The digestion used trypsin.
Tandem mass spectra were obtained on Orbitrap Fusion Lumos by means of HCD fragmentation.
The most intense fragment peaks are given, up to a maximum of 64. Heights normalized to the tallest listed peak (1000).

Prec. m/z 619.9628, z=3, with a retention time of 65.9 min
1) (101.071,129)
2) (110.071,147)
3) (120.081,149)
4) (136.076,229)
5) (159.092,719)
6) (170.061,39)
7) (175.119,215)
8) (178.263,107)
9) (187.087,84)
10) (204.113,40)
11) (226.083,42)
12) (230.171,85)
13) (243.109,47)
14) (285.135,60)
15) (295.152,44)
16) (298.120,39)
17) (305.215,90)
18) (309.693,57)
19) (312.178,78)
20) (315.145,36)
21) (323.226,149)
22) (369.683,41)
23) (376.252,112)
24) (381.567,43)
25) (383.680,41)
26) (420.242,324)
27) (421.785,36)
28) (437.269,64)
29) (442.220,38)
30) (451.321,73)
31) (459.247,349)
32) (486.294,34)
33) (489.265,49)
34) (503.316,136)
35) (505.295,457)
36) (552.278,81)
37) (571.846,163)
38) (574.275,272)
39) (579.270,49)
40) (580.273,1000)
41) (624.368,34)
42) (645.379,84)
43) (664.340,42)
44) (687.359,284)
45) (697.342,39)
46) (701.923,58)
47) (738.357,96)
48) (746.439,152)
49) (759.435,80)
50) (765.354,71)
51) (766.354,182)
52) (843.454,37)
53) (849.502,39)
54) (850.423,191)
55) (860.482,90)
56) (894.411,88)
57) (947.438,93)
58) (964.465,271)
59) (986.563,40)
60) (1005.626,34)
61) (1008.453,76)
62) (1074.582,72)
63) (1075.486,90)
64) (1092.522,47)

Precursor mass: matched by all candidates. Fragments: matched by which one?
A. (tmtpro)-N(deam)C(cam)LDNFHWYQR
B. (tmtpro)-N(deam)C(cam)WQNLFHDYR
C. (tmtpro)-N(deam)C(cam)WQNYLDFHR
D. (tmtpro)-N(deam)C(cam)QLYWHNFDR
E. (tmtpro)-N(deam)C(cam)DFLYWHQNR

Pick C, (tmtpro)-N(deam)C(cam)WQNYLDFHR.

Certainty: 99%
Fragment annotation:
- imm. Q, 101.071
- imm. H, 110.071
- imm. F, 120.081
- imm. Y, 136.076
- imm. W, 159.092
- y1, 175.119
- int(QN), 243.109
- int(FH), 285.135
- y2-NH3, 295.152
- intact tag, 305.215
- y2, 312.178
- int(WQ), 315.145
- b1, 420.242
- y3-NH3, 442.220
- y3, 459.247
- a2, 552.278
- y4, 574.275
- b2, 580.273
- y5, 687.359
- a3, 738.357
- b3, 766.354
- y6, 850.423
- b4, 894.411
- y7-NH3, 947.438
- y7, 964.465
- b5, 1008.453
- y8, 1092.522